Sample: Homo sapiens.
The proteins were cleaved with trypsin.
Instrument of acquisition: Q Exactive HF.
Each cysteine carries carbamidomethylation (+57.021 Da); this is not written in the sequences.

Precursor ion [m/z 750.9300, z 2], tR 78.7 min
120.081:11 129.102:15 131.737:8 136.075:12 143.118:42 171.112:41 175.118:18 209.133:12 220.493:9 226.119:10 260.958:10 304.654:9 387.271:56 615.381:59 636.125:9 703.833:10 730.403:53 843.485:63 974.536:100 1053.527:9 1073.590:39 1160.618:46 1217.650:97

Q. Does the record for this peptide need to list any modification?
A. None to report.

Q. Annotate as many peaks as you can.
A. y1 +R = 175.118, y3 +VL = 387.271, y5 +LD = 615.381, y6 +D = 730.403, y7 +L = 843.485, y8 +M = 974.536, y9 +V = 1073.590, y10 +S = 1160.618, y11 +G = 1217.650, b2 +GL = 171.112, a2 = 143.118

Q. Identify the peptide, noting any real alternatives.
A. GLLGSVMLDLDVLR
Chance of being right: 99%

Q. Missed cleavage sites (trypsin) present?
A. None.